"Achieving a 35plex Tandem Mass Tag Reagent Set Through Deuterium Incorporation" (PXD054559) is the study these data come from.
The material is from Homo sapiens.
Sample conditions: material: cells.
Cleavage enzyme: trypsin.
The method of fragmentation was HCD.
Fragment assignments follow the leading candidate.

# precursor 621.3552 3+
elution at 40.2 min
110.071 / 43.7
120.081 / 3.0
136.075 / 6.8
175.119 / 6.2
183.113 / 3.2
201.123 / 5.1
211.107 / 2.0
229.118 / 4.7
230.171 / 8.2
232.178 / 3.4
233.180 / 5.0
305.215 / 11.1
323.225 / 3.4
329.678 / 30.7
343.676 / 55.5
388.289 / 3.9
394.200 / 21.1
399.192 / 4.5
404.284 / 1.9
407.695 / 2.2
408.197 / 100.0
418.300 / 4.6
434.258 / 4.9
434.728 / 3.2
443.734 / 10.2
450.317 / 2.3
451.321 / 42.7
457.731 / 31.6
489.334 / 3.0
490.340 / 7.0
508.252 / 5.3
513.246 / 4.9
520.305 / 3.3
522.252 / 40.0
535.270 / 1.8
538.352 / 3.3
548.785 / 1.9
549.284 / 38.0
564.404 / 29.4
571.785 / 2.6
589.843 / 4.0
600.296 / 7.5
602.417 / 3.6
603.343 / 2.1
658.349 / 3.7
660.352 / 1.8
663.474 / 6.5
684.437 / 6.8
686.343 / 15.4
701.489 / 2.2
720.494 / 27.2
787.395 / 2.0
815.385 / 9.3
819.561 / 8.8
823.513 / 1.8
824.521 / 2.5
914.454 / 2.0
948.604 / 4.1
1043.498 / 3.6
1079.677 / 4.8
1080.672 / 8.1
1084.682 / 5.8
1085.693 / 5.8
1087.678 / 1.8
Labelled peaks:
y1 +K[TMTpro]	451.32
y2 +L	564.40
y3 +V	663.47
y4 +G	720.49
y5 +V	819.56
y6 +E	948.60
b1 +[TMTpro]-E	434.26
b2 +D	549.28
b3 +H	686.34
b3++	343.68
b4 +E	815.39
b4++	408.20
b5 +V	914.45
b5++	457.73
b6 +E	1043.50
b6++	522.25
b7++ +V	571.79
b8++ +G	600.30
b4-H2O++	399.19
b6-H2O++	513.25
a3	658.35
a4	787.40
internal-EV-CO	201.12
internal-EV-H2O	211.11
internal-EV	229.12
H immonium	110.07
tag ion	305.22
What it could be:
1. [TMTpro]-EDHEVEVGVLK[TMTpro] 0.99
Mods: a TMTpro tag on the N-terminus and a TMTpro tag on K11 | Formula: C70[13C]14H138N16[15N]4O26 | Explained intensity: 72% | Bond coverage: 10 of 10 | From protein: Protein ELYS (AHCTF1, Q8WYP5) | Residues: 1488-1498 | Species: Homo sapiens | Measured neutral mass: 1861.044 Da | Order not fixed by the main ion series: none